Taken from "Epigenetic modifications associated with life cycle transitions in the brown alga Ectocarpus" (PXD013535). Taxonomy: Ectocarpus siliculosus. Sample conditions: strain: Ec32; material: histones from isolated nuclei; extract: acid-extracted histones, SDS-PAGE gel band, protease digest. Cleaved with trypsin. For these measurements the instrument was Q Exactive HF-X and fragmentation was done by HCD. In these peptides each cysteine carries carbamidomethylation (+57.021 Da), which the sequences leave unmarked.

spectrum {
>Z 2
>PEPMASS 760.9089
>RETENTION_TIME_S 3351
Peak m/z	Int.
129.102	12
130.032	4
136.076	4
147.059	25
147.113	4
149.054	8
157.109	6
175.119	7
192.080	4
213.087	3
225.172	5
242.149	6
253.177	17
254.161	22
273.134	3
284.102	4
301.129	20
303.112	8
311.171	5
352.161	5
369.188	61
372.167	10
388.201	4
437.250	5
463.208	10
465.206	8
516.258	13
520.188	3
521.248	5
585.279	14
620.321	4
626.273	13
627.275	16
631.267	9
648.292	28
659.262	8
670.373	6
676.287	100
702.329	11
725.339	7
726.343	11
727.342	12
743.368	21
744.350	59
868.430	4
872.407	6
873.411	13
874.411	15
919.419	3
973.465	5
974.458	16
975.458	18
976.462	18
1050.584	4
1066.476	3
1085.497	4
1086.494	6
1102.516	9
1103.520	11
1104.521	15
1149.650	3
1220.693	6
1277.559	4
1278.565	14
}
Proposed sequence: YHAVAYATAIEALK
How sure: fairly high, 90%
Next best: none
Modifications: none; Monoisotopic mass: 1519.8035 Da; Mass error: -0.2 ppm; Explained intensity: 9%; Bond coverage: 4 of 13; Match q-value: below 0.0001; Protein: RHD3a, RHD3/Sey1 family GTPase involved in the ER-to-Golgi traffic (RHD3a, D8LTX2); Location: 280-293; Taxon: Ectocarpus siliculosus
Ions assigned: 147.113 is y1+ +K | 1050.584 is y10+ | 1149.650 is y11+ +V | 1220.693 is y12+ +A | 301.129 is b2+ +YH | 372.167 is b3+ +A | 129.102 is y1-H2O+ | 670.373 is y13-H2O++ | 273.134 is a2+ | 136.076 is imm Y